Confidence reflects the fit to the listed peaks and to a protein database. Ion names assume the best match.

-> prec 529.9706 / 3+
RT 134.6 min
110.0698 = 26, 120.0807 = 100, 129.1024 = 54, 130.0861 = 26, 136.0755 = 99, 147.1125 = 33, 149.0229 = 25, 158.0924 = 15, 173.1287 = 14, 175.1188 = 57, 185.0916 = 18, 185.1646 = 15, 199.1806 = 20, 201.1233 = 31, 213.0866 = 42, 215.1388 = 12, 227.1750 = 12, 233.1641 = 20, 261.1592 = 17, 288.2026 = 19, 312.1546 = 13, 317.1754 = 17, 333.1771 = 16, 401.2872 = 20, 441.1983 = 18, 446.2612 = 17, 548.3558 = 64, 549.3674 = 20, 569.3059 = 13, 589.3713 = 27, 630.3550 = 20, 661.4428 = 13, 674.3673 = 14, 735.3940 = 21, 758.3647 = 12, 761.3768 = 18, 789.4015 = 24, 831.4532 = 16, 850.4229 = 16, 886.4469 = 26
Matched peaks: {"y1": 147.1125, "y3": 333.1771, "y4": 446.2612, "y6": 674.3673, "y7": 789.4015, "y8": 886.4469, "b5": 589.3713, "y1-18": 129.1024, "y1-17": 130.0861, "int(PDV)": 312.1546, "int(PDVE)": 441.1983, "imm(F)": 120.0807}
Top candidate: KFISLLPDVEIGEK (0.99)
Precursor mass error: -1.3 ppm | Share of listed intensity explained: 35% | Bond coverage: 7 of 13 | From protein: Putative gelsolin (G4VIJ1) | Organism: Schistosoma mansoni | Residues whose order the peaks leave open: K1-L5, V9-E10, G12-E13

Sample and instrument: The origin of the sample is Schistosoma mansoni. The sample: material: male posterior third (back end); time: adult, 45 days after mouse infection; sex: male. Protein cleavage by trypsin.